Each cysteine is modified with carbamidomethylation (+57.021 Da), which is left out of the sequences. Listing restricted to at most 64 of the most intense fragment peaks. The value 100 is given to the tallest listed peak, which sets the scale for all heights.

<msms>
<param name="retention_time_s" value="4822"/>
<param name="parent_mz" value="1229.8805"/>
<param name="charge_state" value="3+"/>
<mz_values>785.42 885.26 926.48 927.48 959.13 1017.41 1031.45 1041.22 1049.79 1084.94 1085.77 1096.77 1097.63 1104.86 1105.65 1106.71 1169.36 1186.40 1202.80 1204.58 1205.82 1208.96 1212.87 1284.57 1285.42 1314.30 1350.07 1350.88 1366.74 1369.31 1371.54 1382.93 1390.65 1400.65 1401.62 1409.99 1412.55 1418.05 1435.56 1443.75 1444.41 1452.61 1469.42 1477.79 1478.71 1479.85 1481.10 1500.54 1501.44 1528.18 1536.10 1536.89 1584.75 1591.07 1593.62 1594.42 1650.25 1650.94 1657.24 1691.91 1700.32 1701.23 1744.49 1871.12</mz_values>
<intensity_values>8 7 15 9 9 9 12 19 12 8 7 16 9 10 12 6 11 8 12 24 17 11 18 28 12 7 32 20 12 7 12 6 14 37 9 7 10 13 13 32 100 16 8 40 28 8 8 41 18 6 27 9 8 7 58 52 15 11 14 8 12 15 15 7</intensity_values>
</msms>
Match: NSSTIDALSTMVM(ox)EGSMVKVISWYDNESGYSNR (prob. 0.50); else NSSTIDALSTM(ox)VMEGSMVKVISWYDNESGYSNR (prob. 0.25); else NSSTIDALSTMVMEGSM(ox)VKVISWYDNESGYSNR (prob. 0.20)
Protein: Glyceraldehyde-3-phosphate dehydrogenase 1 (gapA, P09124)
Location: 290-322
Species: Bacillus subtilis
Fragment ions for the leading candidate:
y28^2+ 1593.62
y26^2+ 1500.54
y12 1477.79
y23^2+ 1350.07
y25^2+ 1443.75
y22^2+ 1284.57
y27^2+ 1536.10
y10 1204.58
y19^2+ 1096.77
y8 926.48
y29^2+ 1650.25
y11 1390.65
b30^2+ 1657.24
y30^2+ or b31^2+ 1700.32
b20^2+ 1049.79
y16^2+ 959.13
y8 iso1 927.48
b8-17 785.42

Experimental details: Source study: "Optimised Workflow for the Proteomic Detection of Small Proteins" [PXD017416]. In terms of species, the sample is from Bacillus subtilis subsp. subtilis str. 168. Cells sonicated; optional small-protein enrichment on 8.5 nm pore styrene-divinylbenzene resin; TCEP/iodoacetamide; digestion with trypsin, Lys-C or Arg-C (RapiGest in main experiment); C18 tips; nanoLC C18 20 cm; top20 CID on Orbitrap Elite or top10 HCD on Q Exactive. Sample conditions: strain: 168 trp+; material: cells (intracellular proteins); extract: Arg-C digest; method: LTQ Orbitrap Elite, CID. Digestion was done with trypsin. MS2 fragmentation method: CID. MS2 resolution: low (0.5 m/z tolerance).